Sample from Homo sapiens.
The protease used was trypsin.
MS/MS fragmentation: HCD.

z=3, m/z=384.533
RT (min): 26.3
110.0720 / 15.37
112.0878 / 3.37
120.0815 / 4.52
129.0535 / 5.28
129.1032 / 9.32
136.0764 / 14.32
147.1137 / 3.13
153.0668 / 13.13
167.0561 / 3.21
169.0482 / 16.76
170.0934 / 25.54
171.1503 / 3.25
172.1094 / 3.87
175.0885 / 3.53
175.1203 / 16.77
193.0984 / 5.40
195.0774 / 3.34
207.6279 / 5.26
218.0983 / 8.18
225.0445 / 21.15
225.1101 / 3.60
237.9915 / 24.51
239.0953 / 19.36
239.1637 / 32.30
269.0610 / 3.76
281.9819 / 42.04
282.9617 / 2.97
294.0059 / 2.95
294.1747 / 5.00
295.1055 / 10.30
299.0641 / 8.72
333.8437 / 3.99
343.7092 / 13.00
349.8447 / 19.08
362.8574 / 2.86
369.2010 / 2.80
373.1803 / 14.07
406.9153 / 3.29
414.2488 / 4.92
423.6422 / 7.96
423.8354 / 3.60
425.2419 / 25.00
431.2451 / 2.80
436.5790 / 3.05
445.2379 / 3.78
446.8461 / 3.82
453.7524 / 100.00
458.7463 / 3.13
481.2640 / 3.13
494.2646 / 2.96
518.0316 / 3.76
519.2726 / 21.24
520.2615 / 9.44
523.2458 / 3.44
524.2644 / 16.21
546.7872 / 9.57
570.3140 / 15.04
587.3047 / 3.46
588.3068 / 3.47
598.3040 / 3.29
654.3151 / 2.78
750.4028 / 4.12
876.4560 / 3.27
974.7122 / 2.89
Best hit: NMGYVQQRR
P(correct): 99%
Modified residues: none
Protein: Mitotic checkpoint protein BUB3 (BUB3, O43684)
Species: Homo sapiens
Precursor neutral mass: 1150.577 Da
Order taken from the database: Q6-R8
Fragment assignments: {"y7(2+)": 453.7524, "y6(2+)": 425.2419, "y8(2+)": 519.2726, "y1": 175.1203, "y4-17": 570.3140, "Y immonium": 136.0764, "y5(2+)": 343.7092, "a2": 218.0983, "y4(2+)": 294.1747, "y7-17(2+)": 445.2379, "R-17 immonium": 112.0878}